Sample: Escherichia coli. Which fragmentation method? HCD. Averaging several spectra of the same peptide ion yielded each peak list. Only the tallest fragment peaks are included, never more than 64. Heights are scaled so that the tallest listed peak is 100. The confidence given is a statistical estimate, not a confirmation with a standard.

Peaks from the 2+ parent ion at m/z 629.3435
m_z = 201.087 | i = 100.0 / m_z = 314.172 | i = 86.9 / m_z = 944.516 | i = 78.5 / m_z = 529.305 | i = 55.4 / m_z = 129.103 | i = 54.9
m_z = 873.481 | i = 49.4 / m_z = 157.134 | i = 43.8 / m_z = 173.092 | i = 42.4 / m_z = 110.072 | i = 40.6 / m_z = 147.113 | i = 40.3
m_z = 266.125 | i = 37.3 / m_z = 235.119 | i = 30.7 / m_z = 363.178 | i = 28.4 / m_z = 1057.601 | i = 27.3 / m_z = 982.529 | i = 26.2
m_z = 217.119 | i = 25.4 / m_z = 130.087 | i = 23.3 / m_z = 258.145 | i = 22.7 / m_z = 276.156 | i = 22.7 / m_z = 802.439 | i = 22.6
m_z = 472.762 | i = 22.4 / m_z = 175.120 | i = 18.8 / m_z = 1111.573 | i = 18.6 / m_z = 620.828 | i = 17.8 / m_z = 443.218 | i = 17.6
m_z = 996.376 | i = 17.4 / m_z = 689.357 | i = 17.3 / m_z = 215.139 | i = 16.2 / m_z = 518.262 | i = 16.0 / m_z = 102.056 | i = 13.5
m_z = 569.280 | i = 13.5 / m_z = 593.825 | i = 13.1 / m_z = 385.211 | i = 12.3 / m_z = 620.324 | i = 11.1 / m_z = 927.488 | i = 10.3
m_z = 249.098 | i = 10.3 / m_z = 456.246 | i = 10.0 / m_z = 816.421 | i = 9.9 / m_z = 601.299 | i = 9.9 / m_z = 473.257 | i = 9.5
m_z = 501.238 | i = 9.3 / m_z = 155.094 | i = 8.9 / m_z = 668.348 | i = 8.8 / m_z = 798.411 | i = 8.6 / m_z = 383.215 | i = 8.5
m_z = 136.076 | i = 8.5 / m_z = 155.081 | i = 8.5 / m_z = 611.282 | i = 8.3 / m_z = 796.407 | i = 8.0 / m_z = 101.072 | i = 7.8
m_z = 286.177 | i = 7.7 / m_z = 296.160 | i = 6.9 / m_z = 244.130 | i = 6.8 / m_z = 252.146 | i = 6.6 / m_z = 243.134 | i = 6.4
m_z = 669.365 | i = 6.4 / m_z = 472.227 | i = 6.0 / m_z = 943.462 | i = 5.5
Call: AEIAAIRQEEK
Probability correct: 0.99
Runners-up: none in contention
PTMs: none | Chemical formula: C53H92N16O19 | Calculated mass: 1256.6725 Da | Explained intensity: 66% | Organism: Escherichia coli | Residues whose order the peaks leave open: R7-E9
Peak identities: {"147.113": "y1", "276.156": "y2", "689.357": "y5", "802.439": "y6", "873.481": "y7", "944.516": "y8", "472.762": "y8++", "1057.601": "y9", "529.305": "y9++", "593.825": "y10++", "201.087": "b2", "314.172": "b3", "385.211": "b4", "456.246": "b5", "982.529": "b9", "1111.573": "b10", "129.103": "y1-H2O", "130.087": "y1-NH3", "258.145": "y2-H2O", "927.488": "y8-NH3", "296.160": "b3-H2O", "173.092": "a2", "286.177": "a3", "620.828": "parent-NH3++", "215.139": "EI-CO internal", "243.134": "EI internal", "101.072": "imm(Q)", "102.056": "imm(E)", "473.257": "y8++ isotope"}